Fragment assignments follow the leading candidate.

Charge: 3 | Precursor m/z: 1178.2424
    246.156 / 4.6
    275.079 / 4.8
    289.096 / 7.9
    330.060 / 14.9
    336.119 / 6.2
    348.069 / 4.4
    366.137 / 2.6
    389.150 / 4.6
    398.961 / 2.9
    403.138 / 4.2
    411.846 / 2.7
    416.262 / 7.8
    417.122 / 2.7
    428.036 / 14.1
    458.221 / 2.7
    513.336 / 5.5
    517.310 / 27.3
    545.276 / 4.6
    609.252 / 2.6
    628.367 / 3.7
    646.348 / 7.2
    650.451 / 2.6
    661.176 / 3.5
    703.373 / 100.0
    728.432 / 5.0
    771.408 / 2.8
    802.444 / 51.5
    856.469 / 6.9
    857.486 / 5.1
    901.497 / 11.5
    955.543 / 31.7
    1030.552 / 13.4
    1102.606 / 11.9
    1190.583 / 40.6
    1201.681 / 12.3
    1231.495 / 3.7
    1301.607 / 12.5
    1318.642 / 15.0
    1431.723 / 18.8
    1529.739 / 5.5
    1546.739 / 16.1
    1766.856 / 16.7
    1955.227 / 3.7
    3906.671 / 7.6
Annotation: 246.16 = y2; 275.08 = internal NC(cam); 289.10 = internal C(cam)Q; 336.12 = internal GYD; 389.15 = internal C(cam)EV; 403.14 = internal NC(cam)Q; 416.26 = y4; 513.34 = b5; 517.31 = y5; 628.37 = b6; 646.35 = y6; 703.37 = y7; 802.44 = y8; 856.47 = b8; 901.50 = y9; 955.54 = b9; 1030.55 = y10; 1102.61 = b10; 1190.58 = y11; 1201.68 = b11; 1301.61 = y12-NH3; 1318.64 = y12; 1431.72 = y13; 1529.74 = y14-NH3; 1546.74 = y14; 1766.86 = b15
Best hit: KGTLIDVEVFVNC(cam)QYGYDIQC(cam)EVVGETGIAR (prob. 99%)
PTMs: carbamidomethylation on C13 and carbamidomethylation on C21
Mass error: +1.1 ppm
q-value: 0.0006
Neutral mass: 3531.705 Da
Stretches of unproven order: K1-I5, V7-E8, N12-Y15, G16-Y17, G28-I29, A30-R31

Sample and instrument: The digesting enzyme was trypsin.